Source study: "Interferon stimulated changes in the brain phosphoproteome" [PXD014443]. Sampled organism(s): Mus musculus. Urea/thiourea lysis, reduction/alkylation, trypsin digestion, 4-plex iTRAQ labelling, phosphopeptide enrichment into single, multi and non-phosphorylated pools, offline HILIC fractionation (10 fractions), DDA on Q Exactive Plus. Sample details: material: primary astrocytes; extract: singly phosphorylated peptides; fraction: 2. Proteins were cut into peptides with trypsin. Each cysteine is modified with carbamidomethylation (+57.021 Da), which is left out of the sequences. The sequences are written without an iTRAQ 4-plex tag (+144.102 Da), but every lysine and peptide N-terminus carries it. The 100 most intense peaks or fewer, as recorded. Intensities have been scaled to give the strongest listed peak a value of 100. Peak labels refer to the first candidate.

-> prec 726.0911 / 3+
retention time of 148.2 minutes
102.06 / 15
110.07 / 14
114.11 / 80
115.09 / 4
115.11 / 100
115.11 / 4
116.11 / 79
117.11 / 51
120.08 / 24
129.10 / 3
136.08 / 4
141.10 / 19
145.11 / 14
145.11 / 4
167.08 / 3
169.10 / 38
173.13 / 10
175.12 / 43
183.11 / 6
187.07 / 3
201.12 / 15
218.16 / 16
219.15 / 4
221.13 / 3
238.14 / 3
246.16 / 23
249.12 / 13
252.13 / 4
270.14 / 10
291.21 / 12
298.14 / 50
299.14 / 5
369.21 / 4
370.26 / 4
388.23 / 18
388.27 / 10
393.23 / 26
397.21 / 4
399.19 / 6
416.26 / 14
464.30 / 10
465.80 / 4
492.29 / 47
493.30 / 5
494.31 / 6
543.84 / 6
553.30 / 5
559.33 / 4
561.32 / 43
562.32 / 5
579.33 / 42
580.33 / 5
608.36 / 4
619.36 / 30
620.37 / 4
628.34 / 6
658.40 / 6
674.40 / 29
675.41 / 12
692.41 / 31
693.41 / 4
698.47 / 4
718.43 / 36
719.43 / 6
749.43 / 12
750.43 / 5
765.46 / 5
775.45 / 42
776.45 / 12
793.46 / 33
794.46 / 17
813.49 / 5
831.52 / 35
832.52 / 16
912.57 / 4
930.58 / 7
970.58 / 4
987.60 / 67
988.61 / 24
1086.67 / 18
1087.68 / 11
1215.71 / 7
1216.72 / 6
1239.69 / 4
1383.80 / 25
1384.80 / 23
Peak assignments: reporter = 115.11, reporter = 114.11, reporter = 116.11, y8 = 987.60, reporter = 117.11, int PAE = 298.14, b3 = 492.29, y1 = 175.12, b4-18 = 561.32, b6-18 = 775.45, b4 = 579.33, int PA = 169.10, y5 = 718.43, y6 = 831.52, b6 = 793.46, b5 = 692.41, y4 = 619.36, b5-18 = 674.40, b2 = 393.23, y12 = 1383.80, imm(F) = 120.08, y8+i = 988.61, b1 = 246.16, y12+i = 1384.80, int PA-28 = 141.10, y9 = 1086.67, b6+i = 794.46, y6+i = 832.52, a1 = 218.16, imm(E) = 102.06, int SI = 201.12, cleaved tag = 145.11, y6^2 = 416.26, b6-18+i = 776.45, b5-18+i = 675.41, y9+i = 1087.68, a3 = 464.30, int SI-28 = 173.13, int TPA = 270.14, y10 = 1215.71, y7 = 930.58, y5+i = 719.43, int TPAE = 399.19, int SI-18 = 183.11, y10+i = 1216.72, y9^2 = 543.84, y8^2 = 494.31, b4-18+i = 562.32, b4+i = 580.33, b3+i = 493.30, int PAE+i = 299.14, int PAEVGV = 553.30, a6 = 765.46, y8-17 = 970.58, y7-18 = 912.57, reporter = 115.11, int PAEV = 397.21, y10^2 = 608.36, int TPA-18 = 252.13, b5+i = 693.41, y4+i = 620.37, y7^2 = 465.80
Suggested sequence: TFVSITPAEVGVLVGKDR
Match probability: 99%
Modified residues: only the fixed ones | Molecular formula: C93[13C]6H166N24[15N]2O28 | Theoretical neutral mass: 2175.2507 Da | Error: +0.4 ppm | Share of listed intensity explained: 90% | Bond coverage: 14 of 17 | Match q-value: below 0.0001 | Protein match: Profilin-1 (Pfn1, P62962) | Neutral mass: 2175.251 Da | Residues the ladder does not order: P7-A8, G15-D17